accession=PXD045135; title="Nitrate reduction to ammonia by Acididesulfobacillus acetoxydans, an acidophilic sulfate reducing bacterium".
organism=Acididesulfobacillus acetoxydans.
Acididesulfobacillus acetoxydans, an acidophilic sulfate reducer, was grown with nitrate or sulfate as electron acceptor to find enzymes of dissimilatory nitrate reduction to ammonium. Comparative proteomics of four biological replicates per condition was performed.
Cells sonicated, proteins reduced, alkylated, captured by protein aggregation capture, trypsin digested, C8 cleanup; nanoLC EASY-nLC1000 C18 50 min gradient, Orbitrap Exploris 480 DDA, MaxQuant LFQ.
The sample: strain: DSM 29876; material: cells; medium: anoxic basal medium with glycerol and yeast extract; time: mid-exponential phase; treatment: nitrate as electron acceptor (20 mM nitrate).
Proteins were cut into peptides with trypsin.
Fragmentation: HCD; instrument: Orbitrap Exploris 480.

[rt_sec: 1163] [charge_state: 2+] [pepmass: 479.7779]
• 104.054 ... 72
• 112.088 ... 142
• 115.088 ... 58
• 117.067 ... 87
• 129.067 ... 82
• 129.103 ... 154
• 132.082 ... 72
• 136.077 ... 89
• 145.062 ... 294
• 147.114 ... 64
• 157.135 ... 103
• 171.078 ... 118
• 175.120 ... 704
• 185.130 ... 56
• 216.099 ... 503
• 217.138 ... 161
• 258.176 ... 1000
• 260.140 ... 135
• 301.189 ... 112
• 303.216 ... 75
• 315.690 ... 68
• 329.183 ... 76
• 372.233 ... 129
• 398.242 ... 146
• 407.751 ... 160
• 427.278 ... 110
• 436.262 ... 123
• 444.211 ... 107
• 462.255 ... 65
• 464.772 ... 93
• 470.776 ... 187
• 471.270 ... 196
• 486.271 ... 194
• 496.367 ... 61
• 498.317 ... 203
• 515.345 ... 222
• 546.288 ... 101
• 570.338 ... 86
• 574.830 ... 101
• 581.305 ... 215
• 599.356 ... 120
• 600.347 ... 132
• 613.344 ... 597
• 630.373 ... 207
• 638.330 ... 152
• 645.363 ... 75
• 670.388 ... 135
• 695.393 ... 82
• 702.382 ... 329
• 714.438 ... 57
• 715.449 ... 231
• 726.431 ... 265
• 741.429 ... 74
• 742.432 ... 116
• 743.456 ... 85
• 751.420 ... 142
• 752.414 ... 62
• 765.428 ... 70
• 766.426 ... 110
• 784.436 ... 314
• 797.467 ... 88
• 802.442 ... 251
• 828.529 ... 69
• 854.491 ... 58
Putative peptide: SGALDALRR (confidence 0.99)
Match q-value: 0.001; Protein's organism: Acididesulfobacillus acetoxydans; Order not shown by the fragments: A6-R8
Annotated peaks: 112.088 imm. R-NH3, 117.067 a_2, 129.067 int GA, 145.062 b_2, 157.135 int AL-CO, 175.120 y_1, 185.130 int AL, 216.099 b_3, 258.176 y_4^2+, 301.189 a_4, 315.690 y_5^2+, 329.183 b_4, 372.233 y_6^2+, 407.751 y_7^2+, 427.278 y_3-NH3, 436.262 y_8^2+, 444.211 b_5, 470.776 parent-H2O^2+, 498.317 y_4-NH3, 515.345 y_4, 613.344 y_5-NH3, 630.373 y_5, 726.431 y_6-NH3, 743.456 y_6, 766.426 b_8-H2O, 784.436 b_8, 797.467 y_7-NH3, 854.491 y_8-NH3